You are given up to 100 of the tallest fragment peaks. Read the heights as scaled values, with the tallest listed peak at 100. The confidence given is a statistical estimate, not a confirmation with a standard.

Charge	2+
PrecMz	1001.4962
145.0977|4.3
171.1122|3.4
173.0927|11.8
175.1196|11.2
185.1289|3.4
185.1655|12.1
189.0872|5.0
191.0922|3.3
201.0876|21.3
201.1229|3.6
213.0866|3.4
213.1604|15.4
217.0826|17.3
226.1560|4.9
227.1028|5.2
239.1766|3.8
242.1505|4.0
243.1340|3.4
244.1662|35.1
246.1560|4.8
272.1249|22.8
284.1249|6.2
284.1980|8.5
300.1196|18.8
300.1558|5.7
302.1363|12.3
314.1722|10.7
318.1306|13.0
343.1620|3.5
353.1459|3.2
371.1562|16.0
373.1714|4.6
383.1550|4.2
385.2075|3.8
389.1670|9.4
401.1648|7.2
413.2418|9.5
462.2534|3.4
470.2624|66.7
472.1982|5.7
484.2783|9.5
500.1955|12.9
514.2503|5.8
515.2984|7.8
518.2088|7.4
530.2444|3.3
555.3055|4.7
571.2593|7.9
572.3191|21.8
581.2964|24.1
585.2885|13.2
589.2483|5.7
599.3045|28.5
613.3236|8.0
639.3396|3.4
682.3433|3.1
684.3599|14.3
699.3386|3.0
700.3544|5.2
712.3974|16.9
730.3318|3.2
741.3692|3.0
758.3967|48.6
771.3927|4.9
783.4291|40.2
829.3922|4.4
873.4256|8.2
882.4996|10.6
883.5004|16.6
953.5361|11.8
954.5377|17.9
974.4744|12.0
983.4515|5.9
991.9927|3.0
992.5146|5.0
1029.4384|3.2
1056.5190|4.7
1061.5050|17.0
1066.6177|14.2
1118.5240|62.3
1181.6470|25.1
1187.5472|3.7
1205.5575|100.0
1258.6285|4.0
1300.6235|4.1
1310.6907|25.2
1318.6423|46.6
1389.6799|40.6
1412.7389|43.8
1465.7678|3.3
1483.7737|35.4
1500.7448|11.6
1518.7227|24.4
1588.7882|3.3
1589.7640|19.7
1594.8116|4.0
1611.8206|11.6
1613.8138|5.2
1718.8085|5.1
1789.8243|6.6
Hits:
#1 LVAEAEALSGSTDWGPTAAR (confidence 99%)
Modifications: none; Mass error: -1.2 ppm; Share of listed intensity explained: 42%; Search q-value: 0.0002; Organism: Streptomyces rimosus; Measured neutral mass: 2000.978 Da; Order taken from the database: L1-V2, P16-A18
Peaks accounted for: 175.12 y1; 185.17 a2; 213.16 b2; 246.16 y2; 272.12 AEA internal; 284.20 b3; 300.16 VAE internal; 314.17 EAL internal; 385.21 AEAL internal; 401.16 AEAE internal; 413.24 b4; 484.28 b5; 515.30 y5; 572.32 y6; 613.32 b6; 684.36 b7; 741.37 y7-NH3; 758.40 y7; 873.43 y8; 974.47 y9; 1061.51 y10; 1118.52 y11; 1187.55 y12-H2O; 1205.56 y12; 1300.62 y13-H2O; 1318.64 y13; 1389.68 y14; 1518.72 y15; 1589.76 y16; 1718.81 y17

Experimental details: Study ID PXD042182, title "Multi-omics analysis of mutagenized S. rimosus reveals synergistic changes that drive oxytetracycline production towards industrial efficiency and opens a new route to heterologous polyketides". Organism(s): Streptomyces rimosus subsp. rimosus. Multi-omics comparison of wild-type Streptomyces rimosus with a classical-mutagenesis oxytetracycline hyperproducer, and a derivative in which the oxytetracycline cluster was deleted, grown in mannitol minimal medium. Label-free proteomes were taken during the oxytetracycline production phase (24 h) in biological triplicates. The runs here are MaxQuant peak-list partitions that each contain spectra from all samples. Sample details: material: cells. The peptides come from proteins digested with trypsin. The instrument in this experiment was Q Exactive HF. The software merged each recognised isotope cluster into one peak at charge 1.